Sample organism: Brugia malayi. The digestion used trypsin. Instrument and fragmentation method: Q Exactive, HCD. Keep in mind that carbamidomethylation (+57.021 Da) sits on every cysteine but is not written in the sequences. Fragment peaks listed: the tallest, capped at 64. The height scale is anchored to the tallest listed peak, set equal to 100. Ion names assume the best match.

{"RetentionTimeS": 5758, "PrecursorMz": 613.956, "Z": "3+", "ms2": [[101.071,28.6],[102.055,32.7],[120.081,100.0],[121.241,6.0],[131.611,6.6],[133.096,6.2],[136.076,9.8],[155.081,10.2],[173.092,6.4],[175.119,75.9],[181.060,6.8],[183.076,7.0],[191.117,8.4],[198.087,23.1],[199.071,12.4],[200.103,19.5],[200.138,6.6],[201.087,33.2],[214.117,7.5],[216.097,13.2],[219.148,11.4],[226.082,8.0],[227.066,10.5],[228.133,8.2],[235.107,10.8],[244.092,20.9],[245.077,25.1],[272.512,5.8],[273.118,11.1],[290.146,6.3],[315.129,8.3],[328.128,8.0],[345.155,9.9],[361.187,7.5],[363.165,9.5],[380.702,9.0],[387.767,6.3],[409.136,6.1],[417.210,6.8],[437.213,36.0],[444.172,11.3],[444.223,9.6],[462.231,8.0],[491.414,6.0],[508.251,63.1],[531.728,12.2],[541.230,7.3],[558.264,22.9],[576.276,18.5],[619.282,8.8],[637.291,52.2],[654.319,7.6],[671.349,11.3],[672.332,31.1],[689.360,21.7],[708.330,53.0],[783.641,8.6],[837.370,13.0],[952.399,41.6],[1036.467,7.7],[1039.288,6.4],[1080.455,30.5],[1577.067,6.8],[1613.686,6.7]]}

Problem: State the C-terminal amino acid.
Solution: Arginine, written R.

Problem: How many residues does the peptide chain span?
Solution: Length: 16 residues.

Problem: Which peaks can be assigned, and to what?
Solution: y1 = 175.12 | y2 = 290.15 | y3 = 437.21 | y4 = 508.25 | y5 = 637.29 | y6 = 708.33 | y7 = 837.37 | y8 = 952.40 | y9 = 1080.46 | b2 = 216.10 | b3 = 363.17 | b4 = 462.23 | b5 = 576.28 | b6 = 689.36 | y2-NH3 = 273.12 | y5-H2O = 619.28 | y9-H2O++ = 531.73 | b2-H2O = 198.09 | b2-NH3 = 199.07 | b3-H2O = 345.16 | b4-H2O = 444.22 | b5-H2O = 558.26 | b6-H2O = 671.35 | b6-NH3 = 672.33 | a1 = 101.07 | int EA-CO = 173.09 | int EA-H2O = 183.08 | int AQ = 200.10 | int NL-CO = 200.14 | int EA = 201.09 | int VN = 214.12 | int DE-H2O = 227.07 | int NL = 228.13 | int SF = 235.11 | int QD = 244.09 | int DE = 245.08 | int AQD = 315.13 | int FVN = 361.19 | int AQDE = 444.17 | Imm-E = 102.06 | Imm-F = 120.08

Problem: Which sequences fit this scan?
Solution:
* QSFVNLAQDEAEAFDR 0.99

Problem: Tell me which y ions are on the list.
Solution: y1, y2, y3, y4, y5, y6, y7, y8 and y9.

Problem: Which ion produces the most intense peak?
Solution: Identity of m/z 120.081: Imm-F - the immonium ion of phenylalanine.

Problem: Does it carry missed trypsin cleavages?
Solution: None.

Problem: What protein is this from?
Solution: Bm6307 (Bm1_14400, A0A0I9N3X1), residues 175 to 190; it is shared, with other genes numbering 1.